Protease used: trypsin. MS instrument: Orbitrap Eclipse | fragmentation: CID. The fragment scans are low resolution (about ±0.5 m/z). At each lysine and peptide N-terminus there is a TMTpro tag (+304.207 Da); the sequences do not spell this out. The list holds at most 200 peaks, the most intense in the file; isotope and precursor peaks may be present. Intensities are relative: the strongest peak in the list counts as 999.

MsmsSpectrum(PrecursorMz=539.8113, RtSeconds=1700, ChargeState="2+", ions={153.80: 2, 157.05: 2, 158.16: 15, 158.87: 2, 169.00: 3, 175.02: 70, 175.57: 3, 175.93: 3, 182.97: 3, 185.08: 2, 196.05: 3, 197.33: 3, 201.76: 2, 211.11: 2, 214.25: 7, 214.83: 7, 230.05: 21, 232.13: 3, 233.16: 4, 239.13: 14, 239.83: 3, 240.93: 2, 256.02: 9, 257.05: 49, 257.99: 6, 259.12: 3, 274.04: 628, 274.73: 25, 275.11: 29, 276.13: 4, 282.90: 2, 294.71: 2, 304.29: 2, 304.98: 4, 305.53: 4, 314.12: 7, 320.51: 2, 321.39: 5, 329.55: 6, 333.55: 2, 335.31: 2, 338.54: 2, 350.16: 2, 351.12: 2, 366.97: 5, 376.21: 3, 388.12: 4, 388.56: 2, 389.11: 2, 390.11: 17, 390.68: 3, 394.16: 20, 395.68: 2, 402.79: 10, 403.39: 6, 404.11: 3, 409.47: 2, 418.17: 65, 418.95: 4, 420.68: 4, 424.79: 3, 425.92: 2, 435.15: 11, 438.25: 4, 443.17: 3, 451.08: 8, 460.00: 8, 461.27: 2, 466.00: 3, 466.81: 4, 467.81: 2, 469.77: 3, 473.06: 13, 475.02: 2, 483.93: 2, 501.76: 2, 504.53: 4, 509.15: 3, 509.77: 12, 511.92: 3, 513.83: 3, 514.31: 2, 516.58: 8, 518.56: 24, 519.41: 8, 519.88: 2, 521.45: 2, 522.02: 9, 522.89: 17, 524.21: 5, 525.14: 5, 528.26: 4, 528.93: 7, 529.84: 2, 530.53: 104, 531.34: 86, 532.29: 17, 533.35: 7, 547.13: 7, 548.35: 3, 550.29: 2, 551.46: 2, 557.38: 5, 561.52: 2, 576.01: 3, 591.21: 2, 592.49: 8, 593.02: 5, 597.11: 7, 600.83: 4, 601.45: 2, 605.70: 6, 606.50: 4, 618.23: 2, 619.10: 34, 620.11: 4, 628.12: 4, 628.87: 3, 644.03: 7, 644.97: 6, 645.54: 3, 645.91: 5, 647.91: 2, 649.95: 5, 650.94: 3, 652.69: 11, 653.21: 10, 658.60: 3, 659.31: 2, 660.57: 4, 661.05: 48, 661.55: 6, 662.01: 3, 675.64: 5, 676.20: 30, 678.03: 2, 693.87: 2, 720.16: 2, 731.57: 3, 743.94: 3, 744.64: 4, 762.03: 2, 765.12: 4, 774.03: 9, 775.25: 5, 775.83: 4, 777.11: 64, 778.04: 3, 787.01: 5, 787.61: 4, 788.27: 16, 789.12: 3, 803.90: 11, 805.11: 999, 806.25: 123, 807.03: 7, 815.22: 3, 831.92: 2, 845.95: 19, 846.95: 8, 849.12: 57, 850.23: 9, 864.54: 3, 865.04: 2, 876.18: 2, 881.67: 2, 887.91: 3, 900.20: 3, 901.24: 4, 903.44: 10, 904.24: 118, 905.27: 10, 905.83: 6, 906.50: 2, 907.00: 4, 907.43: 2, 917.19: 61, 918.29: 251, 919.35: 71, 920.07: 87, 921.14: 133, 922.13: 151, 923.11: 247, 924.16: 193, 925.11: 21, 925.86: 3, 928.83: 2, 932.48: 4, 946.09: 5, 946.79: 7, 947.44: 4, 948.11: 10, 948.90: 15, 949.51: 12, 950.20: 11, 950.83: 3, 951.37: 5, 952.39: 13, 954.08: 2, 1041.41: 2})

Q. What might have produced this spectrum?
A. LNSGEVR
Confidence: 98%

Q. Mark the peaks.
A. y1 (175.02); y2-NH3 (257.05); y2 (274.04); b1 (418.17); precursor-H2O²⁺ (530.53); b3 (619.10); b3 M+1 (620.11); y6 (661.05); b4 (676.20); a5 (777.11); b5 (805.11); b5 M+1 (806.25); b6 (904.24); b6 M+1 (905.27)

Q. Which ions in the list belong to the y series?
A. y1, y2 and y6.